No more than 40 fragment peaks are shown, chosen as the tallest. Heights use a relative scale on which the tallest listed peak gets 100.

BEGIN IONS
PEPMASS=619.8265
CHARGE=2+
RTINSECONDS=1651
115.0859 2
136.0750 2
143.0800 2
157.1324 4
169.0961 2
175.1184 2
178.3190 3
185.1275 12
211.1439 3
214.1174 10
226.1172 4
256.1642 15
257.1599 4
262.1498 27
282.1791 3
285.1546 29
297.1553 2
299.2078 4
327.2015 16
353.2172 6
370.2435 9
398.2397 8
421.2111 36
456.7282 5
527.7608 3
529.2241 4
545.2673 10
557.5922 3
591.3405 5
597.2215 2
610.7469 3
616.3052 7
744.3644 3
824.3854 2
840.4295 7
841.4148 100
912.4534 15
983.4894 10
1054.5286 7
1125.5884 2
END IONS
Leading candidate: IAAAAPQAPAN[Deamidated]SR
Est. probability: 98%
Formula: C52H87N17O18
Calculated monoisotopic mass: 1237.6415 Da
Intensity explained: 88%
Order not shown by the fragments: I1-A2, P9-N11
Peak annotations: y(1) = 175.1184, y(2) = 262.1498, y(5) = 545.2673, y(6) = 616.3052, y(7) = 744.3644, y(8) = 841.4148, y(8)^2 = 421.2111, y(9) = 912.4534, y(9)^2 = 456.7282, y(10) = 983.4894, y(11) = 1054.5286, y(11)^2 = 527.7608, b(2) = 185.1275, b(3) = 256.1642, b(4) = 327.2015, b(5) = 398.2397, y(8)-17 = 824.3854, a(2) = 157.1324, a(4) = 299.2078, a(5) = 370.2435, int(AA-28) = 115.0859, int(AA) = 143.0800, int(AP) = 169.0961, int(AAA) = 214.1174, int(PQ) = 226.1172, int(AAAA) = 285.1546, int(APQ) = 297.1553

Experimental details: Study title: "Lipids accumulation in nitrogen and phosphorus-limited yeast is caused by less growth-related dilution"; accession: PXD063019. Species listed for the study: Yarrowia lipolytica and Rhodotorula toruloides. Experimental condition: strain: IFO0880; material: cells; method: label-free data-dependent acquisition, Orbitrap Fusion Lumos. Enzymatic digestion was performed using trypsin. Fragmentation = HCD.